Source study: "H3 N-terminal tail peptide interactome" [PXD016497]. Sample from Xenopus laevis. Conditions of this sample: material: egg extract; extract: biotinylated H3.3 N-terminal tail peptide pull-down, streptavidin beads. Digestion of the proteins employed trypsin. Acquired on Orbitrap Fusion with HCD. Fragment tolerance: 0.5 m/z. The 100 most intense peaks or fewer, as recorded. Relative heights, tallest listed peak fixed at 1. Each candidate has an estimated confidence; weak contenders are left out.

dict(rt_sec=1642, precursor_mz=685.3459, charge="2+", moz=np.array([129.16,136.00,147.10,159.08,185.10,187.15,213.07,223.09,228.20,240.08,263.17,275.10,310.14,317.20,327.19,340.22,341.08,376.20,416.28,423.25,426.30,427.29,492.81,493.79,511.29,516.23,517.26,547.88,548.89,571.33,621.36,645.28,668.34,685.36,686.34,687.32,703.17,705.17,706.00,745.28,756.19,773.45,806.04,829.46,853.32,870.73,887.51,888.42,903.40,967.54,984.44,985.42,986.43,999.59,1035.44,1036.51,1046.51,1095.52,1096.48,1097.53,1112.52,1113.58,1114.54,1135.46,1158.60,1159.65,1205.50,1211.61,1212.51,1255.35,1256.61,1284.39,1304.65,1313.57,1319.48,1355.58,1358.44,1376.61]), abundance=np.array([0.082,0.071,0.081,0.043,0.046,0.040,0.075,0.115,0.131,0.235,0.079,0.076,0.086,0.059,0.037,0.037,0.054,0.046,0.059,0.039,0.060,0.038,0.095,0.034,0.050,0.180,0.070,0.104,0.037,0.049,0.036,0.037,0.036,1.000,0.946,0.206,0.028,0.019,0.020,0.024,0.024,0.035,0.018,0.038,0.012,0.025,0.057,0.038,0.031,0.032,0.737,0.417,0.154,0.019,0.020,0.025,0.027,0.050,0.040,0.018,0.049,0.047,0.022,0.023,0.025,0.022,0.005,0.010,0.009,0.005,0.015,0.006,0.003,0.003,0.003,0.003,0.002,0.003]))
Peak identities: 516.23: y4, 645.28: y5, 773.45: y6, 887.51: y7, 984.44: y8, 492.81: y8^2, 1112.52: y9, 159.08: b2, 967.54: y8-NH3, 1095.52: y9-NH3, 547.88: y9-H2O^2, 240.08: b3-H2O, 517.26: y4 13C, 888.42: y7 13C, 985.42: y8 13C, 1096.48: y9-NH3 13C
Peptide: ASVQPNQEPFPR [very strong]
Modifications: none
Elemental formula: C60H92N18O19
Monoisotopic mass: 1368.6786 Da
Mass error: -1.0 ppm
Matched intensity: 33%
Bond coverage: 7 of 11
Protein: Protein transport protein Sec31A (sec31b.L, A0A8J1L4K5)
Protein positions: 412-423
Protein's organism: Xenopus laevis
Neutral mass: 1368.677 Da
Order not shown by the fragments: A1-S2, P9-R12